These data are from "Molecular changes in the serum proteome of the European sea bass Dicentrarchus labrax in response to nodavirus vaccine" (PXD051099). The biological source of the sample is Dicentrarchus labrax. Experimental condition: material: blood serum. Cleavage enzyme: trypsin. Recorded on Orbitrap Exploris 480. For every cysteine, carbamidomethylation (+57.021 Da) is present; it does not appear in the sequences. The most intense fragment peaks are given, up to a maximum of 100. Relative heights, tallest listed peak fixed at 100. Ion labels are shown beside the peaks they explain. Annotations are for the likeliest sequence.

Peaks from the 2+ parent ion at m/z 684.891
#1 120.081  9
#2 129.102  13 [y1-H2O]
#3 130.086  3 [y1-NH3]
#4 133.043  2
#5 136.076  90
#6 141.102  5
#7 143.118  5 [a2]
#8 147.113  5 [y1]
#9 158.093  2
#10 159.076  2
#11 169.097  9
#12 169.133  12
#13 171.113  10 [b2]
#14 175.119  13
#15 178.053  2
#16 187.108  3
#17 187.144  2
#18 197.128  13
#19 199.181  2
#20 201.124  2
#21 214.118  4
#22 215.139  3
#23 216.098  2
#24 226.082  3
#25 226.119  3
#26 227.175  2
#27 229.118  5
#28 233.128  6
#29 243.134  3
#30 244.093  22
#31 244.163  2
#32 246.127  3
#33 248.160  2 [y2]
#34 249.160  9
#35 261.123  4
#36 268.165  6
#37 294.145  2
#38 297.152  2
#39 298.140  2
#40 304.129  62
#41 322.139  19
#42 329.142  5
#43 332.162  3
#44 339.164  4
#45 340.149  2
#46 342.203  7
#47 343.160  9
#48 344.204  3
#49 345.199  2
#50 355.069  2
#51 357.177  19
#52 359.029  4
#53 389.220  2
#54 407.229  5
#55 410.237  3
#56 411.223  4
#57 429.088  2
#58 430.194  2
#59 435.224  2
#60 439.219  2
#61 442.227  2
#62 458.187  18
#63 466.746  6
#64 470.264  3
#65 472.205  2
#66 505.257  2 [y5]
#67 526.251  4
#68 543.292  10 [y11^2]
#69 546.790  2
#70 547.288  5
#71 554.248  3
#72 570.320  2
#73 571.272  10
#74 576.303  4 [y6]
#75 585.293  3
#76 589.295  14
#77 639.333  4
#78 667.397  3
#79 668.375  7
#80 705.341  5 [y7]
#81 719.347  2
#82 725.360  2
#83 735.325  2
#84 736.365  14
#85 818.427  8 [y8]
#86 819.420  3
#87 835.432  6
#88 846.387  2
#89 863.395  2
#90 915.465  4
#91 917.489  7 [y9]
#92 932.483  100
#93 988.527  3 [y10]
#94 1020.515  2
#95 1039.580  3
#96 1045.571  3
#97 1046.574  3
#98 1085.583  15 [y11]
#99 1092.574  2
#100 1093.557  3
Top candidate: VAIPAVLEAGAETK
ID confidence: 90%
Modified residues: none
Molecular formula: C61H105N15O20
Monoisotopic mass: 1367.7660 Da
Precursor neutral mass: 1367.767 Da